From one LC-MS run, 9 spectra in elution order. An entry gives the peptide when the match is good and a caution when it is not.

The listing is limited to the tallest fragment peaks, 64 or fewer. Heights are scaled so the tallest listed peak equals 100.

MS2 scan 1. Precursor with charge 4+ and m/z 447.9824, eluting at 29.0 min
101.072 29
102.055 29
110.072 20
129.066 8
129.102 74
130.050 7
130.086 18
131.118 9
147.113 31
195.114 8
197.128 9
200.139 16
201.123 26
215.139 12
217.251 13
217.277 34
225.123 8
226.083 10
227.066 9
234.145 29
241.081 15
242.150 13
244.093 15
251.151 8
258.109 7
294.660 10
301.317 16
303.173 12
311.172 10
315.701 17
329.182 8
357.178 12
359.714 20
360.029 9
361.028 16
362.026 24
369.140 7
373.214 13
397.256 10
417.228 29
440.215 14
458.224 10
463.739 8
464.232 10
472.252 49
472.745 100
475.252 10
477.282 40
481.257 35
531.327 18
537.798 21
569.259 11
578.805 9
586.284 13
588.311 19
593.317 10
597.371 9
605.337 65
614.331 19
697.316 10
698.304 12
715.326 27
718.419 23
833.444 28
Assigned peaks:
147.11 → y1
234.15 → y2
477.28 → y4
605.34 → y5
303.17 → y5^2
718.42 → y6
359.71 → y6^2
833.44 → y7
417.23 → y7^2
481.26 → y8^2
537.80 → y9^2
200.14 → b2
329.18 → b3
458.22 → b4
586.28 → b5
715.33 → b6
129.10 → y1-18
130.09 → y1-17
588.31 → y5-17
294.66 → y5-17^2
472.25 → y8-18^2
472.75 → y8-17^2
593.32 → y10-18^2
311.17 → b3-18
440.22 → b4-18
569.26 → b5-17
697.32 → b6-18
698.30 → b6-17
242.15 → internal-LQ
244.09 → internal-QD
258.11 → internal-EQ
357.18 → internal-LQD
101.07 → Imm-Q
102.06 → Imm-E
Peptide matches:
  AKEEQELQDIQSRSK (prob. 0.99)

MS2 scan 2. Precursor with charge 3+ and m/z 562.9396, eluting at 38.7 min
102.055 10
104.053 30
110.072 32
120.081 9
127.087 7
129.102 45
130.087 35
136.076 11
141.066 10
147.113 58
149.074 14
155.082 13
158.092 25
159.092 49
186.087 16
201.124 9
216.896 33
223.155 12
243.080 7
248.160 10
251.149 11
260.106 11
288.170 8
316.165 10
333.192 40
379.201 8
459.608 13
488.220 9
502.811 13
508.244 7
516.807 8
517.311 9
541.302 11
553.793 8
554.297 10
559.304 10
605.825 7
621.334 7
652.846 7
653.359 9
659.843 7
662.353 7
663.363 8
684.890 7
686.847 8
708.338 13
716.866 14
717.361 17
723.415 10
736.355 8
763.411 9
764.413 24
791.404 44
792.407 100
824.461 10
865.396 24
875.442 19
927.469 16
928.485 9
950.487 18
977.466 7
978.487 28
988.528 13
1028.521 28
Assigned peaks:
147.11 → y1
723.42 → y6
824.46 → y7
927.47 → y8
1028.52 → y9
686.85 → y13^2
186.09 → b2
129.10 → y1-18
130.09 → y1-17
158.09 → a2
102.06 → Imm-E
136.08 → Imm-Y
Peptide matches:
  NAEGSTVTCTGSIRYK (prob. 0.90)
Further peaks fit a co-eluting peptide: MQEDIEMTK (2+), giving y2 248.16, b2 260.11, y3 379.20, y4 508.24, y6 736.36, y7 865.40

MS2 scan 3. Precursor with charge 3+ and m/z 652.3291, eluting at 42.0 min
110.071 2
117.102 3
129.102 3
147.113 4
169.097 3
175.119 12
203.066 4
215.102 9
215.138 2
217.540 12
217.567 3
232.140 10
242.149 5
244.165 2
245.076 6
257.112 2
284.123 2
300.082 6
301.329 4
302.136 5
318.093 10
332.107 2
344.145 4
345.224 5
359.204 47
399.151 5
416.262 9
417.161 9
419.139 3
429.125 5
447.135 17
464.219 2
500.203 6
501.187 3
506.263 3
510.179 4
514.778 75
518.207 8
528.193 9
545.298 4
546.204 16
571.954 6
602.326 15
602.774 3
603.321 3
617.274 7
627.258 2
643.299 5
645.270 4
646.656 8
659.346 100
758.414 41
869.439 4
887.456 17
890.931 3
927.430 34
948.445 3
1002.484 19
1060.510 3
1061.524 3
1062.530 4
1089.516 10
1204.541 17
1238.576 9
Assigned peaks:
175.12 → y1
359.20 → y6^2
514.78 → y9^2
927.43 → b7
464.22 → b7^2
1238.58 → b10
890.93 → b15^2
506.26 → y9-17^2
215.14 → a2
646.66 → precursor-17^3
110.07 → Imm-H
Peptide matches:
  LEFERHDPVDGRISER (prob. 0.60)
  another sequence or form (prob. 0.40)

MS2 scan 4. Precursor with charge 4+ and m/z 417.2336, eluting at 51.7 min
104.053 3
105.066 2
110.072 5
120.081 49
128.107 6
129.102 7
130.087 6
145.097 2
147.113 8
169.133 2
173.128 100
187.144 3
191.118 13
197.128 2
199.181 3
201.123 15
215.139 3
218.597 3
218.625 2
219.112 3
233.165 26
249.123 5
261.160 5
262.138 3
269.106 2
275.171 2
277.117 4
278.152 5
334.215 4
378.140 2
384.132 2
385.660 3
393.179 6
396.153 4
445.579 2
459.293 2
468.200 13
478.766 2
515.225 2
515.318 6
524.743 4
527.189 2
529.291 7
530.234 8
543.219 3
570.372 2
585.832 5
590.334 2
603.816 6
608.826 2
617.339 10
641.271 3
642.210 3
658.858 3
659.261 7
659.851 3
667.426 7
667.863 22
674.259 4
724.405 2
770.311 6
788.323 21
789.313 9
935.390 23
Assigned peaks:
147.11 → y1
278.15 → y2
393.18 → y3
617.34 → y10^2
667.86 → y11^2
445.58 → y11^3
724.41 → y12^2
219.11 → b2
129.10 → y1-18
130.09 → y1-17
608.83 → y10-17^2
658.86 → y11-18^2
191.12 → a2
104.05 → Imm-M
120.08 → Imm-F
Peptide matches:
  AFITSTRQIVRDMK (prob. 0.90)

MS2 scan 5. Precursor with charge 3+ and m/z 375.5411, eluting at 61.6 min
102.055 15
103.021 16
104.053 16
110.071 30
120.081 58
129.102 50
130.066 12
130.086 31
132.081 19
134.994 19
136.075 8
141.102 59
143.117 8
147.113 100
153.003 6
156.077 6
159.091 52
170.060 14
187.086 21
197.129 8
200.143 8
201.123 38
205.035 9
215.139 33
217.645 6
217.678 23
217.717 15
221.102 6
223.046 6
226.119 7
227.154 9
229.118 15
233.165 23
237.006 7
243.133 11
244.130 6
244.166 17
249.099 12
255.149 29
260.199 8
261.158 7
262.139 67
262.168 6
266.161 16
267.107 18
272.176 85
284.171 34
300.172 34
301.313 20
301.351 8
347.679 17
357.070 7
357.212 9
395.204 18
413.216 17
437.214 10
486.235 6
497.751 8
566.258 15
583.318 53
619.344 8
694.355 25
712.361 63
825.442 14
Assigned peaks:
147.11 → y1
284.17 → y2
413.22 → y3
583.32 → y5
712.36 → y6
825.44 → y7
300.17 → b2
129.10 → y1-18
130.09 → y1-17
266.16 → y2-18
395.20 → y3-18
694.36 → y6-18
347.68 → y6-18^2
497.75 → y8-17^2
272.18 → a2
215.14 → internal-IE-28
243.13 → internal-IE
249.10 → internal-EH-18
267.11 → internal-EH
437.21 → internal-GIEH
486.24 → internal-WIEG
102.06 → Imm-E
110.07 → Imm-H
159.09 → Imm-W
Peptide matches:
  LWIEGIEHK (prob. 0.99)

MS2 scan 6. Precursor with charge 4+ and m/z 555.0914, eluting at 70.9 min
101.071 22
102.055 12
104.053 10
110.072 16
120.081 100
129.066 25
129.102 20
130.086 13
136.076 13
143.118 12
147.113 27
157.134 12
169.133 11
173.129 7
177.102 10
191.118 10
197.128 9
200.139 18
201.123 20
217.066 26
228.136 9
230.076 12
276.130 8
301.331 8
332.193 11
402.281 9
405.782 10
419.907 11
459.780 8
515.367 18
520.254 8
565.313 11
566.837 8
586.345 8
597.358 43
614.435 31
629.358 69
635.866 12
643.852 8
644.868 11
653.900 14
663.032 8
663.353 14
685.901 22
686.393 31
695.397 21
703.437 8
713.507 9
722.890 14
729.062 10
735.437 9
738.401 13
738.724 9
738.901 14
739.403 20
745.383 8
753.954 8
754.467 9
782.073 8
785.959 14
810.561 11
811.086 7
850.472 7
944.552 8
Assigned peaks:
147.11 → y1
402.28 → y3
515.37 → y4
614.44 → y5
713.51 → y6
810.56 → y7
405.78 → y7^2
201.12 → b2
459.78 → b8^2
566.84 → b10^2
129.10 → y1-18
130.09 → y1-17
644.87 → b12-18^2
695.40 → b13-18^2
173.13 → a2
110.07 → Imm-H
Peptide matches:
  LSRLPLHTLTSSTPVVLVRK (prob. 0.90)

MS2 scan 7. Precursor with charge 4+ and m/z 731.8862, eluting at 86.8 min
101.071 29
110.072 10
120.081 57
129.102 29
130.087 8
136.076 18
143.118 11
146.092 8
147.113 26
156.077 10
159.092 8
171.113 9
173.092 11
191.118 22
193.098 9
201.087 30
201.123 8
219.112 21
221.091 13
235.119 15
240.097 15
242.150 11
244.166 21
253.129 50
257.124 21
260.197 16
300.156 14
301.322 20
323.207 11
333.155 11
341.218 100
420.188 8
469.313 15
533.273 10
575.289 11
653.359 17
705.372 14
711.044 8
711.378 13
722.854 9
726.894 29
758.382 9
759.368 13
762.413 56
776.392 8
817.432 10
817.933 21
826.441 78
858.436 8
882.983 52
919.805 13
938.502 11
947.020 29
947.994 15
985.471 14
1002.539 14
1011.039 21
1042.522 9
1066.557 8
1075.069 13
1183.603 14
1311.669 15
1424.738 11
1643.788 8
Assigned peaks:
147.11 → y1
244.17 → y2
341.22 → y3
171.11 → y3^2
469.31 → y4
653.36 → y11^2
726.89 → y12^2
762.41 → y13^2
826.44 → y14^2
882.98 → y15^2
947.02 → y16^2
1011.04 → y17^2
1075.07 → y18^2
219.11 → b2
333.16 → b3
420.19 → b4
533.27 → b5
776.39 → b8
129.10 → y1-18
130.09 → y1-17
323.21 → y3-18
817.43 → y14-18^2
817.93 → y14-17^2
938.50 → y16-17^2
1002.54 → y17-17^2
1066.56 → y18-17^2
758.38 → b8-18
759.37 → b8-17
191.12 → a2
201.12 → internal-SL
242.15 → internal-QL
257.12 → internal-QQ
101.07 → Imm-Q
120.08 → Imm-F
136.08 → Imm-Y
Peptide matches:
  FANSLSGVQQQLQAFSTYRTVEKPPK (prob. 0.99)

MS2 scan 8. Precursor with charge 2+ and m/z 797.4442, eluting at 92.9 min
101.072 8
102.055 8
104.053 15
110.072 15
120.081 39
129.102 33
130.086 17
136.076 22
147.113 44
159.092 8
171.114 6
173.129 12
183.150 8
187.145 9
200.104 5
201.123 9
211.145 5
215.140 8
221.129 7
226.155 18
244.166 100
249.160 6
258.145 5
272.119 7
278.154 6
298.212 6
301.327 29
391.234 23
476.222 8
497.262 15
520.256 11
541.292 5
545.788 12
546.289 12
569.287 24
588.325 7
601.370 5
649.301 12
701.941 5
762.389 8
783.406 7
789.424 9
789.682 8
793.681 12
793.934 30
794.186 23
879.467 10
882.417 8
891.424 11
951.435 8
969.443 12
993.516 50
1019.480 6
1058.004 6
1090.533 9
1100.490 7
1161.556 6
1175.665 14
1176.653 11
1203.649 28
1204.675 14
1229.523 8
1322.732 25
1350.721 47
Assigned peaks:
147.11 → y1
244.17 → y2
391.23 → y3
601.37 → y5
879.47 → b7
993.52 → b8
497.26 → b8^2
545.79 → b9^2
1203.65 → b10
1350.72 → b11
129.10 → y1-18
130.09 → y1-17
226.16 → y2-18
249.16 → a2
1175.67 → a10
1322.73 → a11
171.11 → internal-GL
183.15 → internal-PL-28
211.15 → internal-PL
102.06 → Imm-E
120.08 → Imm-F
136.08 → Imm-Y
546.29 → b9^2 iso1
Peptide matches:
  LYFRGLENPLFPK (prob. 0.99)

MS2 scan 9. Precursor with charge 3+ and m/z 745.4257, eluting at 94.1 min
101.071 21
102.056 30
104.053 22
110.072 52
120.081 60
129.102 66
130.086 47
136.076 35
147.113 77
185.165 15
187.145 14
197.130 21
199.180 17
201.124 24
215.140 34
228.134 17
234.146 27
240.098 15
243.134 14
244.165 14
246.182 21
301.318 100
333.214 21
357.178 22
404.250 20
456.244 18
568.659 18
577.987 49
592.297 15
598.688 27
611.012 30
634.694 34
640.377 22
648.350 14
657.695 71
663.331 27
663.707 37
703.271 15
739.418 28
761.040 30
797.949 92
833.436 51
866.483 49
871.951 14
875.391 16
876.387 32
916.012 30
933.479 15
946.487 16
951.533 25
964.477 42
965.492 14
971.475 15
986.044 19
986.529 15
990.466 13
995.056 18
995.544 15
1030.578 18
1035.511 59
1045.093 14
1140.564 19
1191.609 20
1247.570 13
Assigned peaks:
147.11 → y1
246.18 → y2
333.21 → y3
404.25 → y4
640.38 → y6
971.48 → y9
797.95 → b15^2
866.48 → b16^2
916.01 → b17^2
951.53 → b18^2
995.06 → b19^2
129.10 → y1-18
130.09 → y1-17
986.04 → b19-18^2
986.53 → b19-17^2
739.42 → precursor-18^3
102.06 → Imm-E
110.07 → Imm-H
Peptide matches:
  AALADVLRRLAISEDHVASVK (prob. 0.90)
Further peaks fit a co-eluting peptide: ADIGVAMGIAGSDVSK (2+), giving y2 234.15, b4 357.18, b5 456.24, y6 592.30, y7 663.33, y9 833.44, y10 964.48, y11 1035.51, y13 1191.61

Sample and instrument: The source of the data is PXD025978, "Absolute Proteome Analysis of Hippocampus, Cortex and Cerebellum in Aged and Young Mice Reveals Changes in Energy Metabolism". The origin of the sample is Mus musculus. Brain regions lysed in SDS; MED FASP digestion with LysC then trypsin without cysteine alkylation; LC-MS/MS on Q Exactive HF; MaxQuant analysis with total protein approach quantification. The sample: strain: C57BL/10J; extract: SDS lysate, MED FASP LysC and trypsin digest. Digestion enzyme: trypsin. Tandem mass spectra were obtained on Q Exactive HF by means of HCD fragmentation.